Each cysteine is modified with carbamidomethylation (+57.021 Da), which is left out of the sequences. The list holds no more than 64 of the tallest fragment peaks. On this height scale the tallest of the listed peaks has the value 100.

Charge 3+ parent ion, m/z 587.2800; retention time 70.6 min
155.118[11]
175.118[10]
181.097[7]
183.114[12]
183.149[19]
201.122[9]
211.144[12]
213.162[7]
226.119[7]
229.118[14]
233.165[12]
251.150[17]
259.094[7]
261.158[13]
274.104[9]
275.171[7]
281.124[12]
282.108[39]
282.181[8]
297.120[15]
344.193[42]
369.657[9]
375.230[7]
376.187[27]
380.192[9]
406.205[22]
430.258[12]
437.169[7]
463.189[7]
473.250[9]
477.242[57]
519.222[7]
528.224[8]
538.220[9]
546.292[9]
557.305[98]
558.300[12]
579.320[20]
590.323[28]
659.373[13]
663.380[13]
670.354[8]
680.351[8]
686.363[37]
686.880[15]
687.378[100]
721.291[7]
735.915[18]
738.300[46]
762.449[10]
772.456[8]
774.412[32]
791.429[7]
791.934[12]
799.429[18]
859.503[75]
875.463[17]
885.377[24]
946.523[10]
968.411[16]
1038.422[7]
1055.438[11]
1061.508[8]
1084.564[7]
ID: IHEENDFTSPLASGSR (secure)
Modifications: none
Formula: C74H114N22O28
Precursor mass error: +0.5 ppm
Share of listed intensity explained: 39%
Taxon: Aquifex aeolicus
Residues the ladder does not order: I1-H2, E4-D6, S13-S15
Interpreted peaks: y1 at 175.12; y4 at 406.21; y5 at 477.24; y6 at 590.32; y7 at 687.38; y7++ at 344.19; y8 at 774.41; y9 at 875.46; b2 at 251.15; b3 at 380.19; b6 at 738.30; b6++ at 369.66; b7 at 885.38; y7-NH3 at 670.35; b8-H2O at 968.41; b9-H2O at 1055.44; b9-H2O++ at 528.22; int(PLA) at 282.18

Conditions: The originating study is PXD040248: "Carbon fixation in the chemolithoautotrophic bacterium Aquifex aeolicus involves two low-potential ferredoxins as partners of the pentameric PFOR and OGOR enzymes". Sample: Aquifex aeolicus. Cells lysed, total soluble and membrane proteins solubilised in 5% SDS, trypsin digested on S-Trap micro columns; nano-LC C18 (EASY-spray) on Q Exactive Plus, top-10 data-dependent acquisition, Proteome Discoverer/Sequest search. Sample details: strain: VF5; material: cells; medium: SME mineral medium with H2/CO2 and thiosulfate; time: late exponential phase; extract: soluble fraction. Digested with trypsin. The fragmentation method was HCD.